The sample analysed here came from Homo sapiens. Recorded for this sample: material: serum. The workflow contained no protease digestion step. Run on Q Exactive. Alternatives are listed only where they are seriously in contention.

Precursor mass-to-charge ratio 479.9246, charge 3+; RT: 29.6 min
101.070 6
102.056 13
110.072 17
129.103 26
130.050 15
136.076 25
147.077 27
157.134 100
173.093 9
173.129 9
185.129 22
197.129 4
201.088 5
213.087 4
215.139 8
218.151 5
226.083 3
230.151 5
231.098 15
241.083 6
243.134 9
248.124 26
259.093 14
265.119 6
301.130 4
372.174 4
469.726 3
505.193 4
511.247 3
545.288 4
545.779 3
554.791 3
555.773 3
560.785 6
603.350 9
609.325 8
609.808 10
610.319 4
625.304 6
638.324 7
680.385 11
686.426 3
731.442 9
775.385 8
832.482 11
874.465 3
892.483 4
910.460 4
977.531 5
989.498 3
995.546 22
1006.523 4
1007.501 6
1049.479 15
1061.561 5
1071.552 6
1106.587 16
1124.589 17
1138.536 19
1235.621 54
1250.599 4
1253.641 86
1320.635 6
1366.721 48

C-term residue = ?
Q (glutamine).

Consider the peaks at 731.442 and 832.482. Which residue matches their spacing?
Observed 101.040, residue mass 101.048, matched to threonine (T).

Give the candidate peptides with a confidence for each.
ALEEYTKKLNTQ (confidence 0.99)

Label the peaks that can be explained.
157.134 a(2)
1253.641 y(10)
1235.621 y(10)-H2O
1366.721 y(11)
147.077 y(1)
248.124 y(2)
136.076 imm(Y)
185.129 b(2)
995.546 y(8)
1124.589 y(9)
1106.587 y(9)-H2O
130.050 y(1)-NH3
231.098 y(2)-NH3
259.093 internal-EE
102.056 imm(E)
832.482 y(7)
603.350 y(5)
243.134 internal-LE
731.442 y(6)
215.139 internal-LE-CO
101.070 imm(Q)
241.083 internal-EE-H2O
265.119 internal-YT
230.151 internal-TK
977.531 y(8)-H2O
372.174 internal-LEE

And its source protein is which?
Apolipoprotein A-I (APOA1, P02647), residues 256 to 267.

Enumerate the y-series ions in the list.
y1, y2, y5, y6, y7, y8, y9, y10 and y11.

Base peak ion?
The peak at m/z 157.134 comes from a(2), that is, the first 2 residues (AL), charge 1+, minus CO.